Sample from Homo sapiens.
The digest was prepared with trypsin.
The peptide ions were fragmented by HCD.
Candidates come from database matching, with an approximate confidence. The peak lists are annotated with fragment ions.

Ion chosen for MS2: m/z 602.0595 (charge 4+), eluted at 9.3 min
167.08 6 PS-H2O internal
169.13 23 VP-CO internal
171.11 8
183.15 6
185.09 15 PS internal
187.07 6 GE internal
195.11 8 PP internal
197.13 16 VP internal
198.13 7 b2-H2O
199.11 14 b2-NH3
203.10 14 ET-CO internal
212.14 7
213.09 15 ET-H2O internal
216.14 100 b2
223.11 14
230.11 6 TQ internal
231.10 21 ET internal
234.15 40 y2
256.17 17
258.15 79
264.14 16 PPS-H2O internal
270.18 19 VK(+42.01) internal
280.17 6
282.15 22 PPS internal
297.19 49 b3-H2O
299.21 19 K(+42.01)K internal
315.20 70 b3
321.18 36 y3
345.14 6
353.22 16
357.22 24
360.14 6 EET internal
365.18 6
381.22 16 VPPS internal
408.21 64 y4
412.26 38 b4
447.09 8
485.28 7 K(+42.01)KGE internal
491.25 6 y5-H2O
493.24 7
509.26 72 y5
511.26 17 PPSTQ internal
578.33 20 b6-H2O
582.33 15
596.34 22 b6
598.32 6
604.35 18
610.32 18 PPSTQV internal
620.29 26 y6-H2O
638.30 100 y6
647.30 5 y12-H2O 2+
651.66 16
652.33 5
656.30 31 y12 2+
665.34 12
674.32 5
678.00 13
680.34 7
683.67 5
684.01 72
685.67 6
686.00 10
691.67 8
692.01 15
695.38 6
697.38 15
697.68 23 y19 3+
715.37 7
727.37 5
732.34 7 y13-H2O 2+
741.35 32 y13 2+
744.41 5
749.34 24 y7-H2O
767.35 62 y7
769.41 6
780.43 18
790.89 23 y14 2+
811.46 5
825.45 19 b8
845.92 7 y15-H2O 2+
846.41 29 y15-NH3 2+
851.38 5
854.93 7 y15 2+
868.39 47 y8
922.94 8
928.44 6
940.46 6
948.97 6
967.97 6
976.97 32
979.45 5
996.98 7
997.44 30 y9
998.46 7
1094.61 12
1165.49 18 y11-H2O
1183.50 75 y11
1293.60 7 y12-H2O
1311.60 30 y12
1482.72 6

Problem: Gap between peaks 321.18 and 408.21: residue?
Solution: The gap is 87.03, which matches serine (S), residue mass 87.03.

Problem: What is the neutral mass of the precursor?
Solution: (m/z − 1.00728) × 4 = 2404.209 Da.

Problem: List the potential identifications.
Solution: SKVPPSTQVK(+42.01)KGEETEETSSSK
ID confidence: confident

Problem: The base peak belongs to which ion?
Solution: That's b2 at m/z 216.14, in other words the first 2 residues (SK), charge 1+.

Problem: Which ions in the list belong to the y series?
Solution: y2, y3, y4, y5, y6, y7, y8, y9, y11, y12, y13, y14, y15 and y19.

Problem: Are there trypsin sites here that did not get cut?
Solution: Uncut after K2 and K11; total 2.

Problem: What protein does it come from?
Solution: Craniofacial development protein 1 (CFDP1, Q9UEE9), residues 125 to 146.